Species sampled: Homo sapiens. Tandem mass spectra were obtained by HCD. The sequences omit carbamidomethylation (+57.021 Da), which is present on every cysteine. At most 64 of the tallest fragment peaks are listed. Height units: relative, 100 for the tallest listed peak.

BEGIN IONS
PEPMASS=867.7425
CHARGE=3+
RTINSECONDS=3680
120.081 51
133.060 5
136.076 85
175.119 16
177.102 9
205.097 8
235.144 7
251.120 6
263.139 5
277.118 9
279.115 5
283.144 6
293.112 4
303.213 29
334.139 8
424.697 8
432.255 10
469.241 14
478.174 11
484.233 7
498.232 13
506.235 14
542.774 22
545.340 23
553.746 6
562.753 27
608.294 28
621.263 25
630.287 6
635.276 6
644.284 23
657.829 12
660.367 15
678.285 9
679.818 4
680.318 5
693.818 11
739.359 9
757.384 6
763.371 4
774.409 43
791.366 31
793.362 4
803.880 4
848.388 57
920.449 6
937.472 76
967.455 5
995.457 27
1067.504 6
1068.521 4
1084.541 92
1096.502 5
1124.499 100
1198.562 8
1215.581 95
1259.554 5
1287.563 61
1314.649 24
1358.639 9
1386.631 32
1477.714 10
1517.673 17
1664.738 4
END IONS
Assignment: RSFDDGLGFEYVMFYNDIEKR - 99%
PTMs: none
Chemical formula: C118H169N29O36S
Calculated monoisotopic mass: 2600.2006 Da
Error: +2.0 ppm
Share of listed intensity explained: 96%
Protein match: Acyl-coenzyme A thioesterase THEM4 (THEM4, Q5T1C6)
Location: 113-133
Species: Homo sapiens
Observed mass: 2600.206 Da
Residues the ladder does not order: R1-D4
Fragment matches:
* 120.081 = imm F
* 136.076 = imm Y
* 175.119 = y1
* 177.102 = internal-GF-CO
* 205.097 = internal-GF
* 235.144 = internal-YV-CO
* 251.120 = internal-MF-CO
* 263.139 = internal-YV
* 277.118 = internal-FE
* 279.115 = internal-MF
* 293.112 = internal-EY
* 303.213 = y2
* 334.139 = internal-GFE
* 424.697 = b8^2
* 432.255 = y3
* 469.241 = y7^2
* 498.232 = b9^2
* 506.235 = b4
* 542.774 = y8^2
* 545.340 = y4
* 553.746 = b10-H2O^2
* 562.753 = b10^2
* 608.294 = y9^2
* 621.263 = b5
* 635.276 = b11-H2O^2
* 644.284 = b11^2
* 657.829 = y10^2
* 660.367 = y5
* 678.285 = b6
* 693.818 = b12^2
* 739.359 = y11^2
* 757.384 = y6-NH3
* 763.371 = a7
* 774.409 = y6
* 791.366 = b7
* 803.880 = y12^2
* 848.388 = b8
* 920.449 = y7-NH3
* 937.472 = y7
* 967.455 = a9
* 995.457 = b9
* 1067.504 = y8-NH3
* 1084.541 = y8
* 1096.502 = a10
* 1124.499 = b10
* 1198.562 = y9-NH3
* 1215.581 = y9
* 1287.563 = b11
* 1314.649 = y10
* 1358.639 = a12
* 1386.631 = b12
* 1477.714 = y11
* 1517.673 = b13
* 1664.738 = b14